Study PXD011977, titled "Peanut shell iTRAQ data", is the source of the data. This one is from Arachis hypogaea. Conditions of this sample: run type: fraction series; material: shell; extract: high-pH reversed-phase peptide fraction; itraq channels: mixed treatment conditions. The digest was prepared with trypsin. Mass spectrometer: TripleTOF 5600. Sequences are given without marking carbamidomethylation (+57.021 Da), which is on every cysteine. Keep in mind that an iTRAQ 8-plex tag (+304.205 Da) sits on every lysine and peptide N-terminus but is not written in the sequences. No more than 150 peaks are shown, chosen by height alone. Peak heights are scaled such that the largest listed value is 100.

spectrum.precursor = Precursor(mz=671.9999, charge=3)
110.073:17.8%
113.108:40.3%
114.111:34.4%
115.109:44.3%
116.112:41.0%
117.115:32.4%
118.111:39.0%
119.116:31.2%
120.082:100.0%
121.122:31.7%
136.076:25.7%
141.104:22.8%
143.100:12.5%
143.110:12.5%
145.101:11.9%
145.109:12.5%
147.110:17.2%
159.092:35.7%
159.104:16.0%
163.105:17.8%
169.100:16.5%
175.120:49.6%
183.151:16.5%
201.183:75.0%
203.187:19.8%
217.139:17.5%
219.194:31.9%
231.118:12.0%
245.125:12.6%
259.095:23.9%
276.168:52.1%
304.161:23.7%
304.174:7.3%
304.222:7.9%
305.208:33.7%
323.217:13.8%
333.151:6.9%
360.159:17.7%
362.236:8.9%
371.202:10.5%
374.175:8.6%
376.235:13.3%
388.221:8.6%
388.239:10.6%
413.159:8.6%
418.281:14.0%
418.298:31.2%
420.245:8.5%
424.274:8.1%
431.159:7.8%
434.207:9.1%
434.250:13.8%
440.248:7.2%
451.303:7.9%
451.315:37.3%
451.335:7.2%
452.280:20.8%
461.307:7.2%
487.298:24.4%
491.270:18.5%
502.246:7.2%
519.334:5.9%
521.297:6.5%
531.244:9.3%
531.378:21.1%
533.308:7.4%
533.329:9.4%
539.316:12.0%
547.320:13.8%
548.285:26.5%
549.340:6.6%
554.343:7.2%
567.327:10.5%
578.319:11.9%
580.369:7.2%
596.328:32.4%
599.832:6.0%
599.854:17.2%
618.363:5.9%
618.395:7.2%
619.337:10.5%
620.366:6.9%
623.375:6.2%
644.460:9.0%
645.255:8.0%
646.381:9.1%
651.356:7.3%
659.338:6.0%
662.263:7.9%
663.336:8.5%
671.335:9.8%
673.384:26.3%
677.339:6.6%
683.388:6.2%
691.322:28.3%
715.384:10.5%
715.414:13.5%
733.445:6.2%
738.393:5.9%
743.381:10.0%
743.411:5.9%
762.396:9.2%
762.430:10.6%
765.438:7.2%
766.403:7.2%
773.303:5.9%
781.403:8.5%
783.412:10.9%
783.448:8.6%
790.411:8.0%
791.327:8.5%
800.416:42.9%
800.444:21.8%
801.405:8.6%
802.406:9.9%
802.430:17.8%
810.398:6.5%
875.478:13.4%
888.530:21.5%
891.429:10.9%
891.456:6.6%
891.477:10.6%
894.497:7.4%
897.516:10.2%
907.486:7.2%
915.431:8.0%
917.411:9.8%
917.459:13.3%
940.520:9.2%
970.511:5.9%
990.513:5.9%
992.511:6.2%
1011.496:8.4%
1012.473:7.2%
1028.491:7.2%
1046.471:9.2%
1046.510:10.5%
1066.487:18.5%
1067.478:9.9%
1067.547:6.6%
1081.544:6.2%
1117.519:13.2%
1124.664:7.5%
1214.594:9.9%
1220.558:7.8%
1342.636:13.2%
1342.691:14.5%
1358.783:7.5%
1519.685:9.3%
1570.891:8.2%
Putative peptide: FSGFGPAEDEWVNVR
Conf.: secure, 99%
Alternative assignments: none in contention
Modified residues: only the fixed ones
Chemical formula: C85[13C]7H132N23[15N]O27
Theoretical neutral mass: 2012.9899 Da
Mass error: -6.0 ppm
Explained intensity: 27%
Bond coverage: 11 of 14
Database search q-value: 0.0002
Peaks accounted for: y_1 (175.120), reporter (115.109), b_5 (800.416), reporter (116.112), reporter (113.108), reporter (118.111), imm(W) (159.092), reporter (114.111), reporter (117.115), b_3 (596.328), reporter (121.122), reporter (119.116), y_4 (487.298), b_1 (452.280), y_6 (802.430), y_7 (917.459), y_9 (1117.519), b_2 (539.316), b_3-H2O (578.319), y_3-NH3 (371.202), y_10 (1214.594), y_8 (1046.471), y_8-H2O (1028.491), b_2-H2O (521.297), b_4 (743.411)